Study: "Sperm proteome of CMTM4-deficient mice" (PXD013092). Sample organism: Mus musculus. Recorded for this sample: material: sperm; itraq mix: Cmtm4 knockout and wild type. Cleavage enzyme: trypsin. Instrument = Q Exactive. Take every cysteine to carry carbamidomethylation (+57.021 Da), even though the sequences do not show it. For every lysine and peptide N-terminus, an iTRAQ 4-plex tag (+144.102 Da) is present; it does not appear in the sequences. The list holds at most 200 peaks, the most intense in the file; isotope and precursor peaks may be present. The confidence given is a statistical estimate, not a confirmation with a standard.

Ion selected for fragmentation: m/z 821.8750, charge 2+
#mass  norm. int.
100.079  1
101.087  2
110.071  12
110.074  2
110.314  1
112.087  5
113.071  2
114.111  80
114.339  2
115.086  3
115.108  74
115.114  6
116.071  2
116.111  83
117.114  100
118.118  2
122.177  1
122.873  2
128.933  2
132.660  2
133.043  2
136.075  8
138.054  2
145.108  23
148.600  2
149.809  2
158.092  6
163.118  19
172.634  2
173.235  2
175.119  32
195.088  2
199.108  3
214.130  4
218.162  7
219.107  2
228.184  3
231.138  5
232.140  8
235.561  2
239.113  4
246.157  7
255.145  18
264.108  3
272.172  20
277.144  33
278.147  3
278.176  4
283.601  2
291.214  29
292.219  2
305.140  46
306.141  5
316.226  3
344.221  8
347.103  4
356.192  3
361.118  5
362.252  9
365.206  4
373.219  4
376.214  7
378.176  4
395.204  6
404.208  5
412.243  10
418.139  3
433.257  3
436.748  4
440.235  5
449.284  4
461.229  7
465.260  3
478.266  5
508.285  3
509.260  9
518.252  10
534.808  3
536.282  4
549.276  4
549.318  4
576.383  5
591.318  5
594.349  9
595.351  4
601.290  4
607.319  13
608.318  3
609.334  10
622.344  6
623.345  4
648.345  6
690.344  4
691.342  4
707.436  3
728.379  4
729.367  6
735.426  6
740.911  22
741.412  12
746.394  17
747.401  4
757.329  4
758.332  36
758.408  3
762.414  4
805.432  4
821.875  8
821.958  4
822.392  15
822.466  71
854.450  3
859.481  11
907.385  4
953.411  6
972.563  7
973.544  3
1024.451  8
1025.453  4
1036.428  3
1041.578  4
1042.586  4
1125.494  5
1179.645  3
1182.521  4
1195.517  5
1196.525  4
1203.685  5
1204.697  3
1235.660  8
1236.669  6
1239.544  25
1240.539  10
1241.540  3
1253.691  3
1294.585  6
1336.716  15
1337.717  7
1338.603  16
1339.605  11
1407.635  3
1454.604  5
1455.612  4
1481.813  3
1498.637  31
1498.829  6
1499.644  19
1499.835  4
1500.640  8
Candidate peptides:
1) CVGGTAGCEAYTPR [99%]
PTMs: only the fixed ones
Molecular formula: C64[13C]3H107N20[15N]O23S2
Calculated monoisotopic mass: 1641.7361 Da
Precursor mass error: -0.4 ppm
Intensity explained: 51%
Bond coverage: 12 of 13
Organism: Mus musculus
Neutral mass: 1641.735 Da
Order not fixed by the main ion series: G7-C8
Peak labels: 112.09 [imm(R-NH3)] | 114.11 [reporter ion] | 115.11 [reporter ion] | 115.11 [reporter ion] | 116.11 [reporter ion] | 117.11 [reporter ion] | 118.12 [reporter ion 13C] | 133.04 [imm(C(cam))] | 136.08 [imm(Y)] | 145.11 [whole tag] | 158.09 [y1-NH3] | 175.12 [y1] | 255.15 [y2-NH3] | 272.17 [y2] | 277.14 [a1] | 278.15 [a1 13C] | 305.14 [b1] | 306.14 [b1 13C] | 347.10 [int GCE] | 356.19 [y3-NH3] | 361.12 [int CEA] | 373.22 [y3] | 376.21 [a2] | 404.21 [b2] | 418.14 [int AGCE] | 461.23 [b3] | 518.25 [b4] | 536.28 [y4] | 601.29 [b5-H2O] | 607.32 [y5] | 608.32 [y5 13C] | 821.88 [p^2] | 907.39 [b8] | 953.41 [y8] | 1024.45 [y9] | 1025.45 [y9 13C] | 1036.43 [b9] | 1125.49 [y10] | 1182.52 [y11] | 1239.54 [y12] | 1240.54 [y12 13C] | 1241.54 [y12 13C2] | 1338.60 [y13] | 1339.61 [y13 13C]